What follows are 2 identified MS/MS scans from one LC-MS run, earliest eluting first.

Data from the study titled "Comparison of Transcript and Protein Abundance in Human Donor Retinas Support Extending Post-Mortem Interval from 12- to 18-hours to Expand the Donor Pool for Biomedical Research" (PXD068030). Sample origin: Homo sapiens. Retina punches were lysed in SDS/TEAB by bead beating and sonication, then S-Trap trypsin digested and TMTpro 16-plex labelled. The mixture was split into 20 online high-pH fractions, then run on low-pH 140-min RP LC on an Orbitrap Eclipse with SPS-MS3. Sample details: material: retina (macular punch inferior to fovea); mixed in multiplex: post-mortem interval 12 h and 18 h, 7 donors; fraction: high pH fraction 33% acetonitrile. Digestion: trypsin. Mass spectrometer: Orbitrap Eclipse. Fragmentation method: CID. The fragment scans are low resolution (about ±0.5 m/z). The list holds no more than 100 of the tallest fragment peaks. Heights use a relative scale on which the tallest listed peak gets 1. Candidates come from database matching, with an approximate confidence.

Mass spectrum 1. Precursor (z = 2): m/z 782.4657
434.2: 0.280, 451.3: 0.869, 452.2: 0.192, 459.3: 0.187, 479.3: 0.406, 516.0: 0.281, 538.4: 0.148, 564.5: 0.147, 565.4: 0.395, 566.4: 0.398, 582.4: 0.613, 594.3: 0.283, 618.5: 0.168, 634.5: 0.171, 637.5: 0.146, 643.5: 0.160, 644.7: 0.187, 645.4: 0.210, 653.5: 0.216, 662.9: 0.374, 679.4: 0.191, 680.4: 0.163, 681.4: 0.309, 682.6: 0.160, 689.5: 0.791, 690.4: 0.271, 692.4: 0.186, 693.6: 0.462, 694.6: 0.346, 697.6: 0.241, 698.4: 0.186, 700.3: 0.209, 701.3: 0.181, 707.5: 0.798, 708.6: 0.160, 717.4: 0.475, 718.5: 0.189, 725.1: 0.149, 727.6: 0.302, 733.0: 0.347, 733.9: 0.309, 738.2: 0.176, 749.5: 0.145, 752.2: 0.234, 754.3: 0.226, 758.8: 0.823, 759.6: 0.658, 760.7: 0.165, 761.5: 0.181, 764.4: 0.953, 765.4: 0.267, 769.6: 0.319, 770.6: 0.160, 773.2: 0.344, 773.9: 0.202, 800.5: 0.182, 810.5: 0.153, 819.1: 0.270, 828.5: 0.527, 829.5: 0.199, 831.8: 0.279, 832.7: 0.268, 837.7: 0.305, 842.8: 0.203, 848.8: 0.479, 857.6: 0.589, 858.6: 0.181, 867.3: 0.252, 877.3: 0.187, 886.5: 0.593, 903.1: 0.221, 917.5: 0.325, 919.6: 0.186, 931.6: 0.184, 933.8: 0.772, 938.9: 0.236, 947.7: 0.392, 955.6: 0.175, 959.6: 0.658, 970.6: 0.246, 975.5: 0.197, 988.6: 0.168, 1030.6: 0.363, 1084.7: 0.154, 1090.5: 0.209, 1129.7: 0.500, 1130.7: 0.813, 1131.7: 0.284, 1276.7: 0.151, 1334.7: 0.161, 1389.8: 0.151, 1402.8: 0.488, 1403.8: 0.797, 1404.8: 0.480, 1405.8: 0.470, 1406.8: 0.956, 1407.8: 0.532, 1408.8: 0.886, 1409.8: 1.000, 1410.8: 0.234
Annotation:
ion	m/z
b1	434.2
a2	566.4
b2	594.3
a3	679.4
b3-H2O	689.5
b3-H2O 13C	690.4
b3	707.5
b3 13C	708.6
y7	857.6
y7 13C	858.6
b5	917.5
y8	970.6
b6	1030.6
b7	1129.7
y9	1130.7
y9 13C	1131.7
b8	1276.7
b9	1389.8
Leading candidate: [TMTpro]-EC[Carbamidomethyl]LPLIVFLR - secure, 99%
Elemental formula: C67[13C]7H123N15[15N]2O17S | Calculated mass: 1562.9179 Da | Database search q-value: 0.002 | Stretches of unproven order: P4-L5

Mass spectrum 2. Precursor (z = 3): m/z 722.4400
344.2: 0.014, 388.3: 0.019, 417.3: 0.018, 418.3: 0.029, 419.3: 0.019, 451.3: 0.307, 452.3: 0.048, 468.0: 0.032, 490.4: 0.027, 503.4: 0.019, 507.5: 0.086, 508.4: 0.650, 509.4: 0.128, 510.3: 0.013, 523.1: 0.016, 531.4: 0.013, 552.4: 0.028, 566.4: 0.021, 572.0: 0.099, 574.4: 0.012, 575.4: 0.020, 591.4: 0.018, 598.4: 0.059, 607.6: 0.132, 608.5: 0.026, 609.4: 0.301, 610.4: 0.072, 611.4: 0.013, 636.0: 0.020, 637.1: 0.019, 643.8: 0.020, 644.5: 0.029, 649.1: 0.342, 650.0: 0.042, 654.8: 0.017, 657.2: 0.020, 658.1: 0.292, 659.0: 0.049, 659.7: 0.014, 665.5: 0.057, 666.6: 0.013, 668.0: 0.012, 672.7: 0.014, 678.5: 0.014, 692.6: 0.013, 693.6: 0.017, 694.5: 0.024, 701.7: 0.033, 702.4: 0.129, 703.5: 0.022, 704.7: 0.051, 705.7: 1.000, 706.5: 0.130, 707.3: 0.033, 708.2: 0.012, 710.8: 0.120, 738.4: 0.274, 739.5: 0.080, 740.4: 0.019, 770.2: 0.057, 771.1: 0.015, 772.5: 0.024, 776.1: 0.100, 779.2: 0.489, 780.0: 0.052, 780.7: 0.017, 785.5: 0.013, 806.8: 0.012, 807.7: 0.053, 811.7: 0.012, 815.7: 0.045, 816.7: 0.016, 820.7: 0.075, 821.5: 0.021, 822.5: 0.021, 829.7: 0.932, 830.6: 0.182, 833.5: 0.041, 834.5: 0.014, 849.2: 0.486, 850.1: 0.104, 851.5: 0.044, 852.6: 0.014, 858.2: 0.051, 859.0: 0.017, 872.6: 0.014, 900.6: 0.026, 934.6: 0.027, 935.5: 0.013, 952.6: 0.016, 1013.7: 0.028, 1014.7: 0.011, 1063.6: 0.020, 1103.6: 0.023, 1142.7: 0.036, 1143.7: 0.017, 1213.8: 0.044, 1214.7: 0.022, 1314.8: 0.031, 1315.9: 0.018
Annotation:
ion	m/z
b1	418.3
y1	451.3
y1 13C	452.3
y2-H2O	490.4
b6(2+)	507.5
y2	508.4
y2 13C	509.4
b7(2+)	572.0
b8(2+)	607.6
y3	609.4
y3 13C	610.4
b3	644.5
b9-H2O(2+)	649.1
b9(2+)	658.1
b10-H2O(2+)	705.7
y4	738.4
y4 13C	739.5
b4	772.5
b11(2+)	779.2
b12(2+)	829.7
y5-H2O	833.5
y5-H2O 13C	834.5
b13-H2O(2+)	849.2
y5	851.5
y5 13C	852.6
b13(2+)	858.2
b5	900.6
y6-H2O	934.6
y6-H2O 13C	935.5
b6	1013.7
b6 13C	1014.7
b7	1142.7
b7 13C	1143.7
b8	1213.8
b8 13C	1214.7
b9	1314.8
b9 13C	1315.9
Leading candidate: [TMTpro]-LLLQQLEATLETGK[TMTpro] - secure, 99%
Elemental formula: C85[13C]14H171N19[15N]4O29 | Calculated mass: 2164.2964 Da | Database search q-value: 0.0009 | Stretches of unproven order: none